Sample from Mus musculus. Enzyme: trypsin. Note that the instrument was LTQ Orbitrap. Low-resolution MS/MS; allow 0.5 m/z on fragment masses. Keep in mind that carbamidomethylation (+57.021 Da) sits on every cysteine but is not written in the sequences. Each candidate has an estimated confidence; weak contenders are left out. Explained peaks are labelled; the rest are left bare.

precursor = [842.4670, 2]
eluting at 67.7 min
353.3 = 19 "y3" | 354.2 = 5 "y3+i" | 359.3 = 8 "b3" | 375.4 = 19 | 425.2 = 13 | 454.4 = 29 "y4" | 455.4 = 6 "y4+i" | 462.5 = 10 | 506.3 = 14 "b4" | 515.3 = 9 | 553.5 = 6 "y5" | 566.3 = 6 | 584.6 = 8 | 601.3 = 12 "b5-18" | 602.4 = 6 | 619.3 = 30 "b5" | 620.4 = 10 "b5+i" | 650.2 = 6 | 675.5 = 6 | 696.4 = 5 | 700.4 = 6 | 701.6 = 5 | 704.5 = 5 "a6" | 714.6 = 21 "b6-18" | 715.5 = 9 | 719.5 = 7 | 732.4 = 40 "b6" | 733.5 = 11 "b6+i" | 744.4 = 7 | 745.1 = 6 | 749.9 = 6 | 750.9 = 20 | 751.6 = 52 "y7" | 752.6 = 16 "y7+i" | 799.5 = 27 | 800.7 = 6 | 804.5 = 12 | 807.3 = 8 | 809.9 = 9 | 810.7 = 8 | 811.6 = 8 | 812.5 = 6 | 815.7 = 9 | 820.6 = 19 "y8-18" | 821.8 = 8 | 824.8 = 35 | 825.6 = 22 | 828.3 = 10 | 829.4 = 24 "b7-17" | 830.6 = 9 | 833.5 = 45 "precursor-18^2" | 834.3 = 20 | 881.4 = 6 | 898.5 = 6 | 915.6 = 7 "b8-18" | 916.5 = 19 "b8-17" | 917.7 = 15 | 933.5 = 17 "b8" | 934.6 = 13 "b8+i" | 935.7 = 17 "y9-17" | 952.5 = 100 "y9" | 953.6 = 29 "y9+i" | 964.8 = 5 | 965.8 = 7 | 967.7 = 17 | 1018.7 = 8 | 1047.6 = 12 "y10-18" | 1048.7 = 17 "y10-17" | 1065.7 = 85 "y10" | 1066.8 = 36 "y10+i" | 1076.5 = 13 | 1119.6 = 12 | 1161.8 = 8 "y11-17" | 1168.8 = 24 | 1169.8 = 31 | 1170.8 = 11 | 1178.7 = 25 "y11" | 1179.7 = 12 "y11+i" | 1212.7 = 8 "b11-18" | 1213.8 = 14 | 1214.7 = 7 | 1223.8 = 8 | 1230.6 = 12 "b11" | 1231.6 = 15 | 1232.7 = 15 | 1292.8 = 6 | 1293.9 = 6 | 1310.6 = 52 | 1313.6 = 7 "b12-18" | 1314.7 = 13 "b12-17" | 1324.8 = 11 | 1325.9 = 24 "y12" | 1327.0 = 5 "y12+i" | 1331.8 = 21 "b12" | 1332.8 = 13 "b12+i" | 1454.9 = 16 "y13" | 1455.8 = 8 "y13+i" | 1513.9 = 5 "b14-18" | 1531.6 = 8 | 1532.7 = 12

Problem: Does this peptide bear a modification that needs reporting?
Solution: Yes; a heavy SILAC label on K15.

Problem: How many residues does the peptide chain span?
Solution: Number of residues: 15.

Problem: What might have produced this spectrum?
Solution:
1) TQEFILNSPTVTSIK(+6) | very strong, 99%

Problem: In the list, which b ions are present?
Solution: b3, b4, b5, b6, b8, b11 and b12.

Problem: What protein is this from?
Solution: Peroxisomal acyl-coenzyme A oxidase 1 (Acox1, Q9R0H0), residues 160 to 174; the same sequence is also encoded elsewhere (other genes: 2).

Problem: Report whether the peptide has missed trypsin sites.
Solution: Zero.